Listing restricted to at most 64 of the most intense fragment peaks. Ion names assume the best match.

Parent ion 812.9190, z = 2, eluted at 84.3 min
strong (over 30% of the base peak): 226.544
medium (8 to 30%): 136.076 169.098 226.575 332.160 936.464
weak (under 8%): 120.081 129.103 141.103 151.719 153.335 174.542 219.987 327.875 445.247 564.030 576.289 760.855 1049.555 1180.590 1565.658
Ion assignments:
936.464,y8
1049.555,y9
1180.590,y10
169.098,b2
332.160,b3
445.247,b4
576.289,b5
129.103,y1-18
141.103,a2
136.076,imm(Y)
Match: PAYLMLPTDLAYEK, 90%
Calculated monoisotopic mass: 1623.8218 Da; Matched intensity: 41%; From protein: Pyruvate decarboxylase (FOMPIDRAFT_1025354, S8DTF3); Position in protein: 181-194; Residues whose order the peaks leave open: P1-A2, P7-K14

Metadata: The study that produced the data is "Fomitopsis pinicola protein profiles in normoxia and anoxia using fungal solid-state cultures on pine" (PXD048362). Organism: Fomitopsis pinicola. Digestion was done with trypsin. The data come from Orbitrap Exploris 480.